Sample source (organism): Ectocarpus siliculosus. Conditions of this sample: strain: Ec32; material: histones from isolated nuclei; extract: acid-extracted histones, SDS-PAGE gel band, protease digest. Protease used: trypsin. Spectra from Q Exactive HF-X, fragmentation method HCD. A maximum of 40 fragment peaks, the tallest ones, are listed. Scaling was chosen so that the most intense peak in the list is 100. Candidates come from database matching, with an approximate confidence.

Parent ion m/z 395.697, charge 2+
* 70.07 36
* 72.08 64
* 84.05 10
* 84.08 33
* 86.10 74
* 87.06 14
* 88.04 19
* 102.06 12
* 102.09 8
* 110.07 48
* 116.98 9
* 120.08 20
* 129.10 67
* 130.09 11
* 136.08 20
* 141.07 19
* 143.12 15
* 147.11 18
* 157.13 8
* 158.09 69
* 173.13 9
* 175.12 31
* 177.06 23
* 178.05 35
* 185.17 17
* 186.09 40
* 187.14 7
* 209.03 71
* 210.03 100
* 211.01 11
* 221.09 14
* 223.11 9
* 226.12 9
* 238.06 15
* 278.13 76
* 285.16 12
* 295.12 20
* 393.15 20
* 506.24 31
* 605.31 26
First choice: NAVIDCR
Estimated confidence: 98%
Modifications: none; Molecular formula: C31H55N11O11S; Calculated mass: 789.3803 Da; Matched intensity: 41%; Backbone bonds with an ion: 5 of 6; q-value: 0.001; Stretches of unproven order: N1-A2
Peak assignments: 278.13 y2; 86.10 imm L/I; 158.09 a2; 72.08 imm V; 186.09 b2; 175.12 y1; 506.24 y4; 605.31 y5; 393.15 y3; 88.04 imm D; 87.06 a1; 285.16 b3